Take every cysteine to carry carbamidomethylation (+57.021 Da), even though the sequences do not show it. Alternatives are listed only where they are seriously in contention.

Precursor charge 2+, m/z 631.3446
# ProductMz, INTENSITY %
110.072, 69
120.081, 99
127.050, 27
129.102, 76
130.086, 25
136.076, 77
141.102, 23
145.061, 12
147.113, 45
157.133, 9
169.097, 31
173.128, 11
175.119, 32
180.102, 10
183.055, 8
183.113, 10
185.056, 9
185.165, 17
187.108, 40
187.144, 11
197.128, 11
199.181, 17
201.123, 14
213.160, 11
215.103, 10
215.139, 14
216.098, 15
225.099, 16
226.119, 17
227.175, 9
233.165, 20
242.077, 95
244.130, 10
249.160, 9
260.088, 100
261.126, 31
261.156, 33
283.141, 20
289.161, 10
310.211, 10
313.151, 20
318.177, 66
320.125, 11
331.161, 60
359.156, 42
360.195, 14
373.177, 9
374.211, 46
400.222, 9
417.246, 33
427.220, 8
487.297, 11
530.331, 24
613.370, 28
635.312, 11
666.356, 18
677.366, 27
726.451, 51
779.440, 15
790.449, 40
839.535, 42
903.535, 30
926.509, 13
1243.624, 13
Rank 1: GSDVIIM[Oxidation]LVGNK
ID confidence: 99%
Modified residues: oxidation on M7; Precursor neutral mass: 1260.675 Da
Peaks accounted for:
* 127.050 = b2-18
* 129.102 = y1-18
* 130.086 = y1-17
* 145.061 = b2
* 147.113 = y1
* 242.077 = b3-18
* 244.130 = y2-17
* 260.088 = b3
* 261.156 = y2
* 318.177 = y3
* 331.161 = a4
* 359.156 = b4
* 360.195 = int. M[Oxidation]LV
* 374.211 = int. IIM[Oxidation]
* 400.222 = y4-17
* 417.246 = y4
* 487.297 = int. IIM[Oxidation]L
* 530.331 = y5
* 613.370 = y6-64
* 677.366 = y6
* 726.451 = y7-64
* 790.449 = y7
* 839.535 = y8-64
* 903.535 = y8
* 926.509 = b9-18

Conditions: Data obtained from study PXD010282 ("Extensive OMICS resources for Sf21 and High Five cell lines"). Species listed for the study: Spodoptera frugiperda and Trichoplusia ni. Conditions of this sample: strain: Sf21; material: cells; extract: tryptic peptides, high pH reversed-phase prefractionated; method: MaxQuant Andromeda peak list, HCD FTMS. Proteins were cut into peptides with trypsin. Charge deconvolution was applied to those fragments whose charge was readable.